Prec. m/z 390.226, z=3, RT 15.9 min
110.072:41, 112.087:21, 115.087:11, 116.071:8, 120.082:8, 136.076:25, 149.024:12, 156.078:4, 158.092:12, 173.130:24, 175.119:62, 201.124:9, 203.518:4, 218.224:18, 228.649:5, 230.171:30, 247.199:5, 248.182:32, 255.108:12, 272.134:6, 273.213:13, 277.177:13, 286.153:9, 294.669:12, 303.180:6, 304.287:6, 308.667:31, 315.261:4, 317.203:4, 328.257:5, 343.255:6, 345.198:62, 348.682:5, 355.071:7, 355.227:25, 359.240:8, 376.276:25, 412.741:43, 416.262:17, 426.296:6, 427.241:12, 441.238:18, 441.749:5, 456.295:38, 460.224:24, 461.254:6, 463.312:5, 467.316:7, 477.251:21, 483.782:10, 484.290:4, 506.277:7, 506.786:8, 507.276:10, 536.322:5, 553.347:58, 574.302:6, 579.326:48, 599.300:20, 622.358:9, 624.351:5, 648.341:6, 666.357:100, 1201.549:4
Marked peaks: 112.09 (imm(R-17)) | 158.09 (y1-17) | 175.12 (y1) | 228.65 (y4^2) | 230.17 (whole tag) | 277.18 (y5^2) | 308.67 (b3^2) | 317.20 (a1) | 345.20 (b1) | 348.68 (b4-17^2) | 355.23 (y6^2) | 359.24 (y3) | 412.74 (y7^2) | 441.24 (b6^2) | 456.30 (y4) | 460.22 (b2) | 536.32 (y5-17) | 553.35 (y5) | 599.30 (b3-17)
Peptide: [TMT6plex]-DDRPPALR - 99%
Modifications: a TMT 6/10/11-plex tag on the N-terminus
Explained intensity: 44%
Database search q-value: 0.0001
Protein's organism: Rattus norvegicus
Precursor neutral mass: 1167.656 Da

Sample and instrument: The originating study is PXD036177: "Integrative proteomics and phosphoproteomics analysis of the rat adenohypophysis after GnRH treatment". Source species: Rattus norvegicus. The sample: material: adenohypophysis; multiplexed conditions: negative control and GnRH (gonadorelin) treated. Proteins were subjected to digestion with trypsin. Mass spectrometer: Q Exactive HF. Fragmentation method: HCD.